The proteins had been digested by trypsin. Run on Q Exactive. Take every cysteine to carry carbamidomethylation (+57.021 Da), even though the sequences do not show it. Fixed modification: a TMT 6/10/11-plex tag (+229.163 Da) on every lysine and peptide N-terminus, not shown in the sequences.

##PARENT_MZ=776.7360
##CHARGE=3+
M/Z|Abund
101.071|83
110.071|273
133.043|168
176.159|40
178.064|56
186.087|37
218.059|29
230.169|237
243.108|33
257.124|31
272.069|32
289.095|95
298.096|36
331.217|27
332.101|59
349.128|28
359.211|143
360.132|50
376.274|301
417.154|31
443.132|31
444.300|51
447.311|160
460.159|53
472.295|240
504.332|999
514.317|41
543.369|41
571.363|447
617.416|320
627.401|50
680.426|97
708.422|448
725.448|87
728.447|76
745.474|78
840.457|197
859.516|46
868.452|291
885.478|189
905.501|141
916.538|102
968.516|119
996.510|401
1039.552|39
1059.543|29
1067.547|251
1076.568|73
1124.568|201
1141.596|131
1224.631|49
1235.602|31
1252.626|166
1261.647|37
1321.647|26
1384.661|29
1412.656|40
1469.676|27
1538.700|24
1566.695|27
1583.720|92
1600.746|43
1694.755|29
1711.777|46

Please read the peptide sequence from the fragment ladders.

Precursor record: m/z 776.7360 | charge 3+ | neutral mass 2327.186 Da.

The y ladder begins at 19.018 (water plus a proton) and is read from the C-terminus:
y1 376.274: +357.256 = K(+229.16)
y2 447.311: +71.037 = A
y3 504.332: +57.021 = G
y4 617.416: +113.084 = L/I
y5 745.474: +128.058 = Q
y6 859.516: +114.042 = N
y7 916.538: +57.022 = G
y8 1076.568: +160.030 = C(+57.02)
y10 1261.647: +185.079 = a gap that could be A + N, or G + Q
From the final y ion to the whole peptide (MH+): 1066.55 = a gap of unknown composition

b series, N-terminal residue first, counted from a proton (1.007):
b1 359.211: +358.204 = E with the terminal +229.16
b2 472.295: +113.084 = L/I
b3 571.363: +99.068 = V
b4 708.422: +137.059 = H
b5 868.452: +160.030 = C(+57.02)
b6 996.510: +128.058 = Q
b7 1067.547: +71.037 = A
b8 1124.568: +57.021 = G
b9 1252.626: +128.058 = Q
b10 1412.656: +160.030 = C(+57.02)
b11 1469.676: +57.020 = G
b12 1583.720: +114.044 = N
b13 1711.777: +128.057 = Q

So the match is EIVHCQAGQCGNQIGAK, and its mass works out to 2327.188 Da. These steps cannot tell L from I.

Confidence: very strong, 99%
Fragment matches: y1 = 376.27; y2 = 447.31; y3 = 504.33; y4 = 617.42; y5 = 745.47; y6 = 859.52; y7 = 916.54; y8 = 1076.57; y10 = 1261.65; b1 = 359.21; b2 = 472.30; b3 = 571.36; b4 = 708.42; b5 = 868.45; b6 = 996.51; b7 = 1067.55; b8 = 1124.57; b9 = 1252.63; b10 = 1412.66; b11 = 1469.68; b12 = 1583.72; b13 = 1711.78; y5-NH3 = 728.45; y8-NH3 = 1059.54; b9-NH3 = 1235.60; b12-NH3 = 1566.70; b13-NH3 = 1694.76; a1 = 331.22; a2 = 444.30; a3 = 543.37; a4 = 680.43; a5 = 840.46; a6 = 968.52; a7 = 1039.55; a9 = 1224.63; a10 = 1384.66; internal GQ = 186.09; internal CG = 218.06; internal NQ = 243.11; internal QAG = 257.12; internal CQ = 289.10; internal HC = 298.10; internal CGN = 332.10; internal CQA = 360.13; internal CQAG = 417.15; internal QCGN = 460.16; Q immonium = 101.07; H immonium = 110.07; C(cam) immonium = 133.04; tag ion = 230.17